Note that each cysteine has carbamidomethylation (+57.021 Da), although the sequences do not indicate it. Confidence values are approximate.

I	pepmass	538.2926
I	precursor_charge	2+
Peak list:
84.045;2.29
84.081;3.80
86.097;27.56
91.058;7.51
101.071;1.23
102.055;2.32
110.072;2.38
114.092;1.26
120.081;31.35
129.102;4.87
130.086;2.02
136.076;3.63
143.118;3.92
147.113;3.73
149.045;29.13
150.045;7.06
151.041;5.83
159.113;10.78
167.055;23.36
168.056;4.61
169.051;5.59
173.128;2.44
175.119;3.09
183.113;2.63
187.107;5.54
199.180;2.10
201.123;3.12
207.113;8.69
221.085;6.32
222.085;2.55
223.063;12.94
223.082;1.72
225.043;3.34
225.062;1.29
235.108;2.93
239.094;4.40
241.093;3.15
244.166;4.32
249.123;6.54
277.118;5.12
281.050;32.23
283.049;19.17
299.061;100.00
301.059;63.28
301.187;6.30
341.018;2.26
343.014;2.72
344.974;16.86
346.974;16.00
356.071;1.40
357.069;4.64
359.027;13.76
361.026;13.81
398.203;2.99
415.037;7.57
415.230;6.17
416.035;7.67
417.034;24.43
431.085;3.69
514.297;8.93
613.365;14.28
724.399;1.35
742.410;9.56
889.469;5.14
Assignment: VSFEVVNGPK
Assignment confidence: 0.99
Bonds covered: 8 of 9
From protein: Cold-shock DNA-binding protein family (CDV28_10111, A0A521G519)
Location: 47-56
Marked peaks:
147.113  y_1
244.166  y_2
301.187  y_3
415.230  y_4
514.297  y_5
613.365  y_6
742.410  y_7
889.469  y_8
187.107  b_2
129.102  y_1-18
130.086  y_1-17
398.203  y_4-17
724.399  y_7-18
159.113  a_2
84.045  immonium E-18
84.081  immonium K-17
102.055  immonium E
120.081  immonium F

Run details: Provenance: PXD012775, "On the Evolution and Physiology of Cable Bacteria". The specimen is from Candidatus Electronema. Experimental condition: material: freshwater sediment enrichment lysate. Digestion was done with trypsin. Mass spectrometer: Q Exactive. These are deconvoluted peaks, so an ion of higher charge, the precursor included, can appear at its 1+ m/z.